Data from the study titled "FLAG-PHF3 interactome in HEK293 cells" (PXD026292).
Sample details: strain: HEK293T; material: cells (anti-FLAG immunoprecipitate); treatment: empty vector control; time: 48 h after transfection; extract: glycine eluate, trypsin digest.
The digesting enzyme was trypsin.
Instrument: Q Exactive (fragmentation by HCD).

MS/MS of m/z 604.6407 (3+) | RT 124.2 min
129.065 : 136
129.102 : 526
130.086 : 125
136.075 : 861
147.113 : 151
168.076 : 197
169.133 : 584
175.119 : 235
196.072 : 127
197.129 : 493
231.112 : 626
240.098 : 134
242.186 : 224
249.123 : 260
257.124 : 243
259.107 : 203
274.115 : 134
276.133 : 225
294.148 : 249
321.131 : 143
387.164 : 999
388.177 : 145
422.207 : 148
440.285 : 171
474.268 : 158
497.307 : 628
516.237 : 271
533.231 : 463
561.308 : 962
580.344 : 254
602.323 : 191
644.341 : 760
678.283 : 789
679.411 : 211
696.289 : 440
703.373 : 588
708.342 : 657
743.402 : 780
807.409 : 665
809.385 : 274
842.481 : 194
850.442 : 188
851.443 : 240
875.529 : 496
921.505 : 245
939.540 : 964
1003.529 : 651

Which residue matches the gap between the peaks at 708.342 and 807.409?
With a residue mass of 99.068, valine (V) matches the gap of 99.067.

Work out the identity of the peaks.
y1-H2O 129.102
y1-NH3 130.086
Imm-Y 136.075
y1 147.113
int PV-CO 169.133
int PV 197.129
a2 249.123
int QQ 257.124
b2-H2O 259.107
int FQ 276.133
y2 294.148
b3-H2O 387.164
y4-CH4SO 440.285
y5-CH4SO 497.307
b4 533.231
y5 561.308
y6-CH4SO 644.341
b5-H2O 678.283
b5 696.289
y6 708.342
y7 807.409
b6 809.385
y8-CH4SO 842.481
y9 1003.529

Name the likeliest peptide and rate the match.
EFQQYLPVVM[Oxidation]GPLM[Oxidation]K (confidence 99%)

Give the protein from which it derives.
Importin-5 (IPO5, O00410), residues 618 to 632.

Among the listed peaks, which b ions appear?
b4, b5 and b6.